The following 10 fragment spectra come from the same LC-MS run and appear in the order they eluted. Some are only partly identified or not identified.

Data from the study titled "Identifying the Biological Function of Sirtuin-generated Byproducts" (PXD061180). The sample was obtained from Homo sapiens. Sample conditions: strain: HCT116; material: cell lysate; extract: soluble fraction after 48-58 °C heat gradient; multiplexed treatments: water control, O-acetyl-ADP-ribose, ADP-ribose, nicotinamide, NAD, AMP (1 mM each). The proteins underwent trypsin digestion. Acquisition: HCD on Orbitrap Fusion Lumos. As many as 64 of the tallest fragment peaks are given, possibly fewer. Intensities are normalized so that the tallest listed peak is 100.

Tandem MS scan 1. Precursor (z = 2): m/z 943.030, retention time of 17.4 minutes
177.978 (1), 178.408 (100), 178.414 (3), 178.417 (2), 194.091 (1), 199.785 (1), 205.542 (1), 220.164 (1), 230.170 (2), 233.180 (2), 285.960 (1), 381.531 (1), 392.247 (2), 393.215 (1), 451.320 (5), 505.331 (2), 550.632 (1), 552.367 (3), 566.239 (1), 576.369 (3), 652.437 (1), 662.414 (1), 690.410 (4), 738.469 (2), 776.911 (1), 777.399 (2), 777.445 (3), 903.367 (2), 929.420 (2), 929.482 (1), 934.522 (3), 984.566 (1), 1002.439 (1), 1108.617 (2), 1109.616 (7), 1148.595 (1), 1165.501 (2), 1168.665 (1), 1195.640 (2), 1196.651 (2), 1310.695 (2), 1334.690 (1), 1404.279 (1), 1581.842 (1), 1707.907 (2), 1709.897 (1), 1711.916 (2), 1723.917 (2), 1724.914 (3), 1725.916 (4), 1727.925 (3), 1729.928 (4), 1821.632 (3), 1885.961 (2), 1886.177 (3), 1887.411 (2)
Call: [TMTpro]-SLANSPGSESVTK[TMTpro]
ID confidence: strong
Share of listed intensity explained: 16%; Bonds covered: 8 of 12; Precursor neutral mass: 1884.045 Da; Peptide ends: one end was not made by the enzyme
Annotated peaks: 392.247: b1, 451.320: y1, 505.331: b2, 552.367: y2, 576.369: b3, 662.414: a4, 690.410: b4, 738.469: y4, 777.445: b5, 934.522: parent-NH3^2, 1108.617: y8, 1195.640: y9, 1196.651: y9 iso1

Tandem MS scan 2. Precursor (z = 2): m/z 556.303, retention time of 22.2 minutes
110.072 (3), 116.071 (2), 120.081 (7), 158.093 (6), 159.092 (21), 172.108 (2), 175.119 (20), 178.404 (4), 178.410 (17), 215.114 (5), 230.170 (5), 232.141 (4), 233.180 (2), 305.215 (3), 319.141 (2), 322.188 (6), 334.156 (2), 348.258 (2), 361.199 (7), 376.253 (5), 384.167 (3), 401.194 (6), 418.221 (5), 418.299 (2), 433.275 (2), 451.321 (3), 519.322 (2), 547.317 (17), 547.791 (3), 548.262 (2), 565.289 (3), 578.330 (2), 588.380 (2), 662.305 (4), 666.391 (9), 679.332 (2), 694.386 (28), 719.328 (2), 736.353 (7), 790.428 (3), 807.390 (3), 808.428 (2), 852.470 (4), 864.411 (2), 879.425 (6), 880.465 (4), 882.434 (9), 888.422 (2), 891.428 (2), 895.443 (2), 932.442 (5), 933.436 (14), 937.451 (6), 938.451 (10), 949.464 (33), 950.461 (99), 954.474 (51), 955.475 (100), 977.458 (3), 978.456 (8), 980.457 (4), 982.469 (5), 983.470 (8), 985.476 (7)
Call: [TMTpro]-AGNFWGR
ID confidence: very strong
Share of listed intensity explained: 28%; Bonds covered: 6 of 6; Precursor neutral mass: 1110.591 Da; Peptide ends: one end was not made by the enzyme
Annotated peaks: 120.081: immonium F, 158.093: y1-NH3, 159.092: immonium W, 175.119: y1, 215.114: y2-NH3, 232.141: y2, 305.215: whole tag, 319.141: internal GNF, 348.258: a1, 376.253: b1, 401.194: y3-NH3, 418.221: y3, 433.275: b2, 519.322: a3, 547.317: b3, 547.791: parent-NH3^2, 548.262: y4-NH3, 565.289: y4, 662.305: y5-NH3, 666.391: a4, 679.332: y5, 694.386: b4, 719.328: y6-NH3, 736.353: y6, 852.470: a5, 880.465: b5

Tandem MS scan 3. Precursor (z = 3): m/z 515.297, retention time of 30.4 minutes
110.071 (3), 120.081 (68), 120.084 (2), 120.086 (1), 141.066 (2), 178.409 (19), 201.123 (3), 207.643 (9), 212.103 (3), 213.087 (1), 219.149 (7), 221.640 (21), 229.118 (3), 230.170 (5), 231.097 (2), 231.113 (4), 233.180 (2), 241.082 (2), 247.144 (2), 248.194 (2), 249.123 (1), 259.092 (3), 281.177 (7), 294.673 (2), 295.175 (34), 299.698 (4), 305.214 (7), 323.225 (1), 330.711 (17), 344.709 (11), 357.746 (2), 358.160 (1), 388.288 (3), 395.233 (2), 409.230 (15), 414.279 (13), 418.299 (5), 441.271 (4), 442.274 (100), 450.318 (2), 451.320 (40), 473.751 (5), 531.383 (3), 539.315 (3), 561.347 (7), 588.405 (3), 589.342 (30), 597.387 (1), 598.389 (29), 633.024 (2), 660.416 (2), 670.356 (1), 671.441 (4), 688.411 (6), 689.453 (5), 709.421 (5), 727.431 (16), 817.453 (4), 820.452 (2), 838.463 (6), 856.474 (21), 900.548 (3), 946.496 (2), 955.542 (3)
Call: [TMTpro]-HFVEEFK[TMTpro]
ID confidence: very strong
Share of listed intensity explained: 79%; Bonds covered: 6 of 6; Precursor neutral mass: 1542.869 Da; Peptide ends: one end was not made by the enzyme
Annotated peaks: 110.071: immonium H, 120.081: immonium F, 201.123: internal VE-CO, 219.149: internal FV-CO, 221.640: b1^2, 229.118: internal VE, 231.097: internal EE-CO, 241.082: internal EE-H2O, 247.144: internal FV, 259.092: internal EE, 295.175: b2^2, 299.698: y2^2, 305.214: whole tag, 344.709: b3^2, 358.160: internal VEE, 409.230: b4^2, 414.279: a1, 442.274: b1, 451.320: y1, 473.751: b5^2, 561.347: a2, 589.342: b2, 598.389: y2, 660.416: a3, 688.411: b3, 709.421: y3-H2O, 727.431: y3, 817.453: b4, 838.463: y4-H2O, 856.474: y4, 946.496: b5, 955.542: y5

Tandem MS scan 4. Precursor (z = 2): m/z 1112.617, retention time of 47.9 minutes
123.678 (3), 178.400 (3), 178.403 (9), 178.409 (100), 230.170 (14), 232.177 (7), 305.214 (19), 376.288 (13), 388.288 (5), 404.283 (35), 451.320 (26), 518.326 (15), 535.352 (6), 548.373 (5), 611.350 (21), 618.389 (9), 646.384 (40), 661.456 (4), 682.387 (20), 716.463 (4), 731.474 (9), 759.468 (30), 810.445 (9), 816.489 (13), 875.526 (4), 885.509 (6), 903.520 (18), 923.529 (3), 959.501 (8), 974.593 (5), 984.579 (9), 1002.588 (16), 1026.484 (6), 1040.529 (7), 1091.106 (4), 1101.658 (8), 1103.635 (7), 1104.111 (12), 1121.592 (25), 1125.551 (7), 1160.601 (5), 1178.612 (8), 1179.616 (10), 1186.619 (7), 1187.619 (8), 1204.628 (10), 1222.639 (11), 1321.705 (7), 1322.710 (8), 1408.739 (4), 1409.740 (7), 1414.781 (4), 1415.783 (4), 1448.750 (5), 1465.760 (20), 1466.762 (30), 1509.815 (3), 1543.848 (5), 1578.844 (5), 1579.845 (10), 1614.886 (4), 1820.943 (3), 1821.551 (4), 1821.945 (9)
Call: [TMTpro]-VNQIGSVTE[Dehydrated]SLQAC[Carbamidomethyl]K[TMTpro]
ID confidence: very weak
Could also be: [TMTpro]-VNQIGSVTE[Dehydrated]SIQAC[Carbamidomethyl]K[TMTpro] [very weak]; [TMTpro]-VNQIGSVTES[Dehydrated]LQAC[Carbamidomethyl]K[TMTpro] [very weak]
Precursor neutral mass: 2223.219 Da
Annotated peaks for the leading candidate: 305.214: whole tag, 376.288: a1, 404.283: b1, 451.320: y1, 518.326: b2, 611.350: y2, 618.389: a3, 646.384: b3, 682.387: y3, 731.474: a4, 759.468: b4, 810.445: y4, 816.489: b5, 875.526: a6, 885.509: b6-H2O, 903.520: b6, 923.529: y5, 974.593: a7, 984.579: b7-H2O, 1002.588: b7, 1103.635: b8, 1104.111: parent-NH3^2, 1121.592: y7, 1204.628: y8-H2O, 1222.639: y8, 1321.705: y9, 1322.710: y9 iso1, 1408.739: y10, 1409.740: y10 iso1, 1414.781: b11, 1415.783: b11 iso1, 1465.760: y11, 1466.762: y11 iso1, 1578.844: y12, 1820.943: y14

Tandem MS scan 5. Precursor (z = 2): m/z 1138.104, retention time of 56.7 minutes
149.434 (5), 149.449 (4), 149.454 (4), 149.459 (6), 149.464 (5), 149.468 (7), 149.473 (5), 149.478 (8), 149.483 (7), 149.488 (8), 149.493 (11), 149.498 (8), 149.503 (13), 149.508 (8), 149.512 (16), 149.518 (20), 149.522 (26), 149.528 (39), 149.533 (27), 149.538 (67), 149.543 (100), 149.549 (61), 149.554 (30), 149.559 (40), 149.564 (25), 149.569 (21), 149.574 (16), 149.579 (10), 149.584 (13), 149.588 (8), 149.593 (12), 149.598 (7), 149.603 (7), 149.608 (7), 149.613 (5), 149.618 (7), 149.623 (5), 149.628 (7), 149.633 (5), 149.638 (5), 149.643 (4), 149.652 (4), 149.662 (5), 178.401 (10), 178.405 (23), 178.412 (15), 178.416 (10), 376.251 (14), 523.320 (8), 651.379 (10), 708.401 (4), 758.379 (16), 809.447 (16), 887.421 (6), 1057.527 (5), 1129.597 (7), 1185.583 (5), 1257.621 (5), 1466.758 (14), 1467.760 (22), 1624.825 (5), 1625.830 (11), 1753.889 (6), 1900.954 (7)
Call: [TMTpro]-AFQGTPLAQAVEGPSENVR
ID confidence: strong
Share of listed intensity explained: 14%; Bonds covered: 9 of 18; Precursor neutral mass: 2274.193 Da; Peptide ends: one end was not made by the enzyme
Annotated peaks: 376.251: b1, 523.320: b2, 651.379: b3, 708.401: b4, 758.379: y7, 809.447: b5, 887.421: y8, 1057.527: y10, 1129.597: parent-NH3^2, 1185.583: y11, 1466.758: y14, 1467.760: y14 iso1, 1624.825: y16

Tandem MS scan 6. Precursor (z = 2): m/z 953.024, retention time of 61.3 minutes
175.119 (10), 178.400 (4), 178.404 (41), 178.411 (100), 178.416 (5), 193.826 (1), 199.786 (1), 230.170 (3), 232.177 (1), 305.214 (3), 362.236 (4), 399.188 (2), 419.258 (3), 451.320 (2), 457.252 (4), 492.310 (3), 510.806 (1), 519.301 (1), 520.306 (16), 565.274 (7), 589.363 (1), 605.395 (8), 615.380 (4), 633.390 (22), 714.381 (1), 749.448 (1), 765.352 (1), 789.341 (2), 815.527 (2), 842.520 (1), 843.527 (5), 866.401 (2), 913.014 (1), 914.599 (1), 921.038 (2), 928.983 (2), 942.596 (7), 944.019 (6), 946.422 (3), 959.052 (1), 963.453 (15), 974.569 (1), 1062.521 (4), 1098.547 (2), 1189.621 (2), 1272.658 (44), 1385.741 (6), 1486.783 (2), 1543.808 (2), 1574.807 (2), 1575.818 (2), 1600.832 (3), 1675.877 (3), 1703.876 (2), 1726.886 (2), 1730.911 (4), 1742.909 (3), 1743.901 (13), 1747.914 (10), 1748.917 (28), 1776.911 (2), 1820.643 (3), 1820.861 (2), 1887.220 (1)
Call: [TMTpro]-GGTIPIVPTAEFQDR
ID confidence: very strong
Share of listed intensity explained: 41%; Bonds covered: 10 of 14; Precursor neutral mass: 1904.033 Da; Peptide ends: one end was not made by the enzyme
Annotated peaks: 175.119: y1, 305.214: whole tag, 362.236: b1, 399.188: internal PTAE, 419.258: b2, 492.310: a3, 520.306: b3, 565.274: y4, 605.395: a4, 615.380: b4-H2O, 633.390: b4, 765.352: y6, 815.527: a6, 843.527: b6, 866.401: y7, 914.599: a7, 942.596: b7, 944.019: parent-H2O^2, 946.422: y8-NH3, 963.453: y8, 1062.521: y9, 1272.658: y11, 1385.741: y12, 1486.783: y13, 1543.808: y14

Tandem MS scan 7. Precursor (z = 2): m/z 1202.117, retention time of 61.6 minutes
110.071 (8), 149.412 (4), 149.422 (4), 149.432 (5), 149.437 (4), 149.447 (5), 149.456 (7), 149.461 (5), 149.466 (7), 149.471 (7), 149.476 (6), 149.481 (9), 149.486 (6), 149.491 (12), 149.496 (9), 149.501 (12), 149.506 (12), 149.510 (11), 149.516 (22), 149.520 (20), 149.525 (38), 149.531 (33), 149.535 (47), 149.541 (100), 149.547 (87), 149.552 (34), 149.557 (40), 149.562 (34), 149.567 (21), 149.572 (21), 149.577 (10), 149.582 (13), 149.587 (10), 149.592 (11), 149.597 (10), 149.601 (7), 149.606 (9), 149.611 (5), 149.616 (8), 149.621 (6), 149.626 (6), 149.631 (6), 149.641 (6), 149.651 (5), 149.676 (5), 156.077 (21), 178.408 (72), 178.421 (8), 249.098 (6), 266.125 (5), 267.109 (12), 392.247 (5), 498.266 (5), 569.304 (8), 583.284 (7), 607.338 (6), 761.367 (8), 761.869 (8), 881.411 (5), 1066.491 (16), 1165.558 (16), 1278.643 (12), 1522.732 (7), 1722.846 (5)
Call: [TMTpro]-SSQC[Carbamidomethyl]NGQVLNESLIATLQH
ID confidence: strong
Share of listed intensity explained: 12%; Bonds covered: 9 of 18; Precursor neutral mass: 2402.219 Da; Peptide ends: one end was not made by the enzyme
Annotated peaks: 110.071: immonium H, 156.077: y1, 266.125: y2-H2O, 267.109: y2-NH3, 392.247: b1, 498.266: y4, 569.304: y5, 607.338: b3, 881.411: b5, 1066.491: b7, 1165.558: b8, 1278.643: b9

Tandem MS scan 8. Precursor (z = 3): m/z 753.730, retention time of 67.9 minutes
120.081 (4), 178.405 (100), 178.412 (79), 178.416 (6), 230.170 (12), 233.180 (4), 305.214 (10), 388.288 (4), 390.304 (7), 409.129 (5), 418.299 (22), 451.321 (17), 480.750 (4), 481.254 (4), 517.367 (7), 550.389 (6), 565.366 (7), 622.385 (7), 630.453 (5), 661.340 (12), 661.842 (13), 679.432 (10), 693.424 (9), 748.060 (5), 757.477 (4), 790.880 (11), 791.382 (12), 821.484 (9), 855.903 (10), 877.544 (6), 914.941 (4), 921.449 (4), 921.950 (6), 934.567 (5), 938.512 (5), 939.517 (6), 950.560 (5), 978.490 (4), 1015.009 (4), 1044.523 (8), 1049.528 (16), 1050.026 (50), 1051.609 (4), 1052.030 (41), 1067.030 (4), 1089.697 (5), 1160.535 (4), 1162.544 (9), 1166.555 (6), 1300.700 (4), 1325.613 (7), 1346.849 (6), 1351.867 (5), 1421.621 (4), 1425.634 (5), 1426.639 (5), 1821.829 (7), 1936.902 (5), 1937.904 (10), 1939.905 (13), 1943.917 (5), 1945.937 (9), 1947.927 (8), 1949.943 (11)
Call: [TMTpro]-LFQQIYSDGSDEVK[TMTpro] with a sodium ion in place of a proton (+21.982 Da); the site is not settled
ID confidence: strong
Precursor neutral mass: 2258.168 Da
Annotated peaks: 120.081: immonium F, 305.214: whole tag, 390.304: a1, 418.299: b1, 451.321: y1, 550.389: y2, 565.366: b2, 679.432: y3, 693.424: b3, 748.060: parent-NH3^3, 821.484: b4, 921.449: y13^2, 921.950: y13^2 iso1, 934.567: b5, 938.512: y6, 939.517: y6 iso1, 1162.544: y8, 1325.613: y9

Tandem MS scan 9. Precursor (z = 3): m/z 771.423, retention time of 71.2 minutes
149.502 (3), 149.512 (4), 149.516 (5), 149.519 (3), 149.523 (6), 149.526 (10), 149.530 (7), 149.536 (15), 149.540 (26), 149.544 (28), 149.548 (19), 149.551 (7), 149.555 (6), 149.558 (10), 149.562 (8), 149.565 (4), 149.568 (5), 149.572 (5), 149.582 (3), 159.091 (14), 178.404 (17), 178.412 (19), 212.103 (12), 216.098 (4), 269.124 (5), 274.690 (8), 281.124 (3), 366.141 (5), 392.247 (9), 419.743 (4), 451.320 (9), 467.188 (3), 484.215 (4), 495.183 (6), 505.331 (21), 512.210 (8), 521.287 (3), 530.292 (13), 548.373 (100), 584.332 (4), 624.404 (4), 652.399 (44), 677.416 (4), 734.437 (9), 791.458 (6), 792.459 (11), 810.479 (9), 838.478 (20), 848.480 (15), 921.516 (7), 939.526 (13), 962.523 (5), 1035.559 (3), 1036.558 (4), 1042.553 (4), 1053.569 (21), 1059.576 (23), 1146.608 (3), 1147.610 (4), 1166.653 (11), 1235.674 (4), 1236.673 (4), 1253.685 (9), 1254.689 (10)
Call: [TMTpro]-SIFWTNLSPNGGGEPK[TMTpro]
ID confidence: very strong
Share of listed intensity explained: 64%; Bonds covered: 15 of 15; Precursor neutral mass: 2311.247 Da; Peptide ends: one end was not made by the enzyme
Annotated peaks: 159.091: immonium W, 212.103: internal PN, 216.098: internal TN, 269.124: internal PNG, 274.690: y2^2, 392.247: b1, 451.320: y1, 505.331: b2, 512.210: internal PNGGGE, 521.287: y8-H2O^2, 530.292: y8^2, 548.373: y2, 624.404: a3, 652.399: b3, 677.416: y3, 734.437: y4, 791.458: y5, 810.479: a4, 838.478: b4, 848.480: y6, 921.516: b5-H2O, 939.526: b5, 962.523: y7, 1035.559: b6-H2O, 1036.558: b6-H2O iso1, 1042.553: y8-NH3, 1053.569: b6, 1059.576: y8, 1146.608: y9, 1147.610: y9 iso1, 1166.653: b7, 1235.674: b8-H2O, 1236.673: b8-H2O iso1, 1253.685: b8, 1254.689: b8 iso1

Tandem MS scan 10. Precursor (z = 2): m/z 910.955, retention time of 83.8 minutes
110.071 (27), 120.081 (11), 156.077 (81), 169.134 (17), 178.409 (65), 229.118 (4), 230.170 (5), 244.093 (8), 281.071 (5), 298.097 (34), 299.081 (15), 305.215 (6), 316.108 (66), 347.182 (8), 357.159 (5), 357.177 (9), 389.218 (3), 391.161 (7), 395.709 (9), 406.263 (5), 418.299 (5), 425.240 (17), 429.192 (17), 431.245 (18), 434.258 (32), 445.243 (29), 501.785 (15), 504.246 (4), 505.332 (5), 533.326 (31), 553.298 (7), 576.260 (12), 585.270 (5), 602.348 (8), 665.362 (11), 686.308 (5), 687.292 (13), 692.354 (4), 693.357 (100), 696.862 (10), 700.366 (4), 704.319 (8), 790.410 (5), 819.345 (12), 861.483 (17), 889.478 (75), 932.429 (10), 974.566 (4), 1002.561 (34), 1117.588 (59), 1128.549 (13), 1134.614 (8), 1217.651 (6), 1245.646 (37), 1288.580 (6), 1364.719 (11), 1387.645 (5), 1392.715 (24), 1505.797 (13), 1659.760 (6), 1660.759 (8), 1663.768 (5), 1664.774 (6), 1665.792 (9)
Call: [TMTpro]-EVC[Carbamidomethyl]PVLDQFLC[Carbamidomethyl]H
ID confidence: very strong
Share of listed intensity explained: 76%; Bonds covered: 11 of 11; Precursor neutral mass: 1819.895 Da; Peptide ends: one end was not made by the enzyme
Annotated peaks: 110.071: immonium H, 120.081: immonium F, 156.077: y1, 229.118: internal LD, 244.093: internal DQ, 298.097: y2-H2O, 305.215: whole tag, 316.108: y2, 357.159: internal VC[Carbamidomethyl]P, 357.177: internal LDQ, 389.218: internal QFL, 391.161: internal DQF, 406.263: a1, 425.240: internal PVLD, 429.192: y3, 434.258: b1, 504.246: internal LDQF, 505.332: a2, 533.326: b2, 553.298: internal PVLDQ, 576.260: y4, 665.362: a3, 687.292: y5-NH3, 693.357: b3, 700.366: internal PVLDQF, 704.319: y5, 790.410: b4, 819.345: y6, 861.483: a5, 889.478: b5, 932.429: y7, 974.566: a6, 1002.561: b6, 1117.588: b7, 1128.549: y9, 1217.651: a8, 1245.646: b8, 1288.580: y10, 1364.719: a9, 1387.645: y11, 1392.715: b9, 1505.797: b10